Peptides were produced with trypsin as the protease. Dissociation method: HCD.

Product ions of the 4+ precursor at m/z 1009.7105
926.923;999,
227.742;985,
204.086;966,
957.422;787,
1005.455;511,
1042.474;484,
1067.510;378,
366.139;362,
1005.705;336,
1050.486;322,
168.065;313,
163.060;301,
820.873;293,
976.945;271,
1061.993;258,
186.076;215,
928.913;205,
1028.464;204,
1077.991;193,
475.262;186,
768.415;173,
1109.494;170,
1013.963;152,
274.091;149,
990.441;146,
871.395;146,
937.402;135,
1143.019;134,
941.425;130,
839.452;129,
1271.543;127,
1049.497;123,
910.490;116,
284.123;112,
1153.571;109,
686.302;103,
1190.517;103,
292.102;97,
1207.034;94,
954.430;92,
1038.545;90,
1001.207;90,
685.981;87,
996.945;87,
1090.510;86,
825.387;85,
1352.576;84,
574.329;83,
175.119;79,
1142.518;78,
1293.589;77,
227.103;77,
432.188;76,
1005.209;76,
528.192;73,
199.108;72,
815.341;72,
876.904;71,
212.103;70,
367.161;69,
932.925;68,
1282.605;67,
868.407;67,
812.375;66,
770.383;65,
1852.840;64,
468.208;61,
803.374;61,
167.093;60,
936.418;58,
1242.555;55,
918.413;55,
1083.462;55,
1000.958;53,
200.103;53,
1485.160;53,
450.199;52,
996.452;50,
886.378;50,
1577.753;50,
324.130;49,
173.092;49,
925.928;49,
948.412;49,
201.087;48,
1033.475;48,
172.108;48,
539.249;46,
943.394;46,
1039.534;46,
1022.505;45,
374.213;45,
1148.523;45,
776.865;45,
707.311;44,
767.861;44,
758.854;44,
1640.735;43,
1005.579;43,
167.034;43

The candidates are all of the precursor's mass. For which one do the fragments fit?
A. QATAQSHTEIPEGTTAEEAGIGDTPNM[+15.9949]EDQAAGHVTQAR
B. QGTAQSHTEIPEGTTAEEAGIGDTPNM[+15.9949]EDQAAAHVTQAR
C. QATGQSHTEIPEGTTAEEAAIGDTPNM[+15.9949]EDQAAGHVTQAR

A, namely QATAQSHTEIPEGTTAEEAGIGDTPNM[+15.9949]EDQAAGHVTQAR. Matching the b and y ions to the spectrum gives 35 for A, 6 for B and 22 for C.

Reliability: almost certain
Marked peaks: 172.108 [a2], 173.092 [int. AT], 175.119 [y1], 199.108 [int. TP], 200.103 [b2], 201.087 [int. AE], 212.103 [int. PN], 227.103 [int. PE], 284.123 [b3-NH3], 374.213 [y3], 475.262 [y4], 574.329 [y5], 707.311 [b7-NH3], 767.861 [b15-H2O 2+], 768.415 [y7], 776.865 [b15 2+], 803.374 [b16-H2O 2+], 812.375 [b16 2+], 820.873 [y15 2+], 825.387 [b8], 839.452 [y8], 871.395 [y16 2+], 876.904 [b17 2+], 910.490 [y9], 928.913 [y17 2+], 936.418 [b9-H2O], 937.402 [b9-NH3], 941.425 [b18 2+], 948.412 [y18-H2O 2+], 954.430 [b9], 957.422 [y18 2+], 976.945 [b19 2+], 990.441 [y29 3+], 996.452 [b20-H2O 2+], 996.945 [b20-NH3 2+], 1005.209 [precursor-H2O 4+], 1005.455 [b20 2+], 1013.963 [y19 2+], 1033.475 [y20-H2O 2+], 1038.545 [y10], 1042.474 [y20 2+], 1049.497 [b10-H2O], 1050.486 [b10-NH3], 1061.993 [b21 2+], 1067.510 [b10], 1077.991 [y21 2+], 1090.510 [b22 2+], 1142.518 [y22 2+], 1143.019 [y22 2+ iso1], 1153.571 [y11], 1207.034 [y23 2+], 1242.555 [y24 2+], 1282.605 [y12], 1485.160 [y29 2+], 1640.735 [y15]